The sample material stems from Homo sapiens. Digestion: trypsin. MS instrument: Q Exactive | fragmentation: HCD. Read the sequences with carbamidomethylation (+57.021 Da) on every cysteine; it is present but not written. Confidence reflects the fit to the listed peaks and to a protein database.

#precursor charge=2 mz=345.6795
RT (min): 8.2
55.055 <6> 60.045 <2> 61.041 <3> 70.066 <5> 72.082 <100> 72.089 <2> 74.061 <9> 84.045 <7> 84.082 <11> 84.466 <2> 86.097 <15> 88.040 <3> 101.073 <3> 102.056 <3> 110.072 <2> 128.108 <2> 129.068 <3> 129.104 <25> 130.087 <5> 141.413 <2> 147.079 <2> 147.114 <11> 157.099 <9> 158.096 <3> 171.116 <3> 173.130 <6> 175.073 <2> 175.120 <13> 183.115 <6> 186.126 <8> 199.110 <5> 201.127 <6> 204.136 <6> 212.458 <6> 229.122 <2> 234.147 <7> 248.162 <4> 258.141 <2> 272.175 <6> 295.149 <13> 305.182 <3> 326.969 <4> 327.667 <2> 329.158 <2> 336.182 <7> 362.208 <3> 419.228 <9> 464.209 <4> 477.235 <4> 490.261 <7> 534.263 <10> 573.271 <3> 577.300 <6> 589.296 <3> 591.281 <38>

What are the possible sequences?
VGDGGTGK - confident

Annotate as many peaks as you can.
72.082 imm. V; 74.061 imm. T; 84.082 imm. K-17; 88.040 imm. D; 129.104 a2; 130.087 y1-17; 147.114 y1; 157.099 b2; 186.126 y2-18; 204.136 y2; 305.182 y3; 362.208 y4; 419.228 y5; 534.263 y6; 573.271 y7-18; 591.281 y7

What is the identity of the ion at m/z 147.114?
Ion y1 is the peak at m/z 147.114: the last residue (K), charge 1+.

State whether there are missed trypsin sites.
None.

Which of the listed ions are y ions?
y1, y2, y3, y4, y5, y6 and y7.

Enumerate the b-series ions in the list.
b2.